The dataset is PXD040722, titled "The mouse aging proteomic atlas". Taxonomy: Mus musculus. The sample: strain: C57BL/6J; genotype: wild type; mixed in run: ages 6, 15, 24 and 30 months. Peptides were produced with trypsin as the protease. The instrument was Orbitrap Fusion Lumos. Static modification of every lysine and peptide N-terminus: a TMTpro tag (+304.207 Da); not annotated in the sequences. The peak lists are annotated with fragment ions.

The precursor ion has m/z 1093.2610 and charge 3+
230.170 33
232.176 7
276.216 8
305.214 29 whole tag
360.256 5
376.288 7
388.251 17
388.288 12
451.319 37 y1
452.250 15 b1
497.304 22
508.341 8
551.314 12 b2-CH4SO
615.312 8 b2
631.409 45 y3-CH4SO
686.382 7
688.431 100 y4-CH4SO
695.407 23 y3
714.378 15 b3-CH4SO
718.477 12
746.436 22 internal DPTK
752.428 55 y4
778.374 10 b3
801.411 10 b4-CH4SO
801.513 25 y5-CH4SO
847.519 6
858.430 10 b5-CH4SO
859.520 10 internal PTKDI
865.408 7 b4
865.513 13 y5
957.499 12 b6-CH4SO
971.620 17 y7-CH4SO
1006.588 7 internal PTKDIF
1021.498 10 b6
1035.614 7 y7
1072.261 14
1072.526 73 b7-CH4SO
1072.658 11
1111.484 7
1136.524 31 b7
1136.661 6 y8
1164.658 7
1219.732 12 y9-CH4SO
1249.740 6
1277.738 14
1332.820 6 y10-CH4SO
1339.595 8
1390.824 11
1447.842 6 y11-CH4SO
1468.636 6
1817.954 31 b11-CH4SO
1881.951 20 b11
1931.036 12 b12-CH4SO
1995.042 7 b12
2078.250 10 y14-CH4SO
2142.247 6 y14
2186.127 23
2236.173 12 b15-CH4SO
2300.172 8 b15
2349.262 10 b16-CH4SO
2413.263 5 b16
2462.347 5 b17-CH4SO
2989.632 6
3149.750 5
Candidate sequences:
1. M[+15.9949]YYSGVDPTKDIFTGLIGPM[+15.9949]K, probability 99%
Modifications: oxidation on M1 and oxidation on M20
Elemental formula: C131[13C]21H240N26[15N]6O42S2
Matched intensity: 74%
Bond coverage: 15 of 20